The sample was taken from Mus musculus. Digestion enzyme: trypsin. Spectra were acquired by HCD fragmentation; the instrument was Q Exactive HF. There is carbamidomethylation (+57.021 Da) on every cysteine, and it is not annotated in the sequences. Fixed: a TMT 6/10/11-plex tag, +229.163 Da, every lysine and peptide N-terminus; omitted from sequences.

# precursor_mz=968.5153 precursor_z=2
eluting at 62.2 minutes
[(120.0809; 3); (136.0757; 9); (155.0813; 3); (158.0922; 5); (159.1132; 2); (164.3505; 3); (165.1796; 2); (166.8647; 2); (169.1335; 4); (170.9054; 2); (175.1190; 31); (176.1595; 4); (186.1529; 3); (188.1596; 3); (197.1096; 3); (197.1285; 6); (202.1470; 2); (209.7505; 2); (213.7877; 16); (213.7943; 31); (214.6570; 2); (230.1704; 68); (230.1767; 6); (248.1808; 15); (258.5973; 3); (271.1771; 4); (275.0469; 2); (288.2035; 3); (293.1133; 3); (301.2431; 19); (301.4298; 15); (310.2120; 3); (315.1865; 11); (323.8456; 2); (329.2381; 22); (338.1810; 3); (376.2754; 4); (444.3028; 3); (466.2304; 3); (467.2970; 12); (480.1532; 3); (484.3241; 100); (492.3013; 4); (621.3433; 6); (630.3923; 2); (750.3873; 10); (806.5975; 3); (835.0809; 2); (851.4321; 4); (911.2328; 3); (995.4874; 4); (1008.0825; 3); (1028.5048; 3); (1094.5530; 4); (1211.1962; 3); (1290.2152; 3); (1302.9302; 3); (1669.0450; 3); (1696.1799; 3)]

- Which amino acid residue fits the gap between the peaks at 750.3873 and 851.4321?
  The match is threonine (T): gap 101.0448, residue mass 101.0477.

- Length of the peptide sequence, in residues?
  The peptide has 16 residues.

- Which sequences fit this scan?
  - VYEETSGVSVGDPVLR | 99%

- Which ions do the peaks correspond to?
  {"y1 +R": 175.12, "y2 +L": 288.20, "y4 +PV": 484.32, "b1 +V": 329.24, "b2 +Y": 492.30, "b3 +E": 621.34, "b4 +E": 750.39, "b5 +T": 851.43, "b7 +SG": 995.49, "b8 +V": 1094.55, "y1-NH3": 158.09, "y2-NH3": 271.18, "y4-NH3": 467.30, "a1": 301.24, "PV-CO internal": 169.13, "PV internal": 197.13, "YE internal": 293.11, "PVL internal": 310.21, "immonium Y": 136.08, "tag ion": 230.17}